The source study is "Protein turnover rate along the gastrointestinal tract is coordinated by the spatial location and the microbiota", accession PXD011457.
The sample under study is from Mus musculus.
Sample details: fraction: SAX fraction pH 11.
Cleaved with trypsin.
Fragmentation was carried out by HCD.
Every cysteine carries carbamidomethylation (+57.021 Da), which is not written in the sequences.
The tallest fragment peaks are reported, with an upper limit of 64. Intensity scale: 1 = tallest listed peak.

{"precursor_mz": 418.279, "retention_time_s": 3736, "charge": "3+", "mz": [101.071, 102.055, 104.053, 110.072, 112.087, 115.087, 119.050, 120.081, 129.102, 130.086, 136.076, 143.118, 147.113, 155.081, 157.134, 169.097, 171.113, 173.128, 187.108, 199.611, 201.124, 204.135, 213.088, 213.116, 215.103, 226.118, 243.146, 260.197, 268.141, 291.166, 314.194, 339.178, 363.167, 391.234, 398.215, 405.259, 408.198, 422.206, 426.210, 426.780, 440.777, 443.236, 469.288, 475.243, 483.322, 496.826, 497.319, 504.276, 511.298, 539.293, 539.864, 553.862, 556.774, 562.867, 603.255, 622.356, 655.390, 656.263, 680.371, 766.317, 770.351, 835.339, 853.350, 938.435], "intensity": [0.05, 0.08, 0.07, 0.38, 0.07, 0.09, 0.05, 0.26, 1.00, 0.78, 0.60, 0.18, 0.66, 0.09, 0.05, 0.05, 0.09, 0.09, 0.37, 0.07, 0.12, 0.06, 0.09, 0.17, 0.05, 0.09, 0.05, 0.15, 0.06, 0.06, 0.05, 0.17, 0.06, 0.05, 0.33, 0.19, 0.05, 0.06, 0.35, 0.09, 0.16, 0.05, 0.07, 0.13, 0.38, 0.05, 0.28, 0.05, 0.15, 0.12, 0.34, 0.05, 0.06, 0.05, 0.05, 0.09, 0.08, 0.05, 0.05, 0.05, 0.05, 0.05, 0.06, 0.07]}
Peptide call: QRIAIARALLK
Conf.: fair
Lower-ranked matches: QRLAIARALIK (speculative)
The I/L forms fit the peaks equally well.
Observed mass: 1251.815 Da
Peak labels (first sequence): 129.102 y1-H2O, 130.086 y1-NH3, 147.113 y1, 497.319 b9++, 405.259 b7++, 440.777 b8++, 260.197 y2, 112.087 imm R-NH3, 469.288 b4, 268.141 b2-NH3, 553.862 b10++, 101.071 a1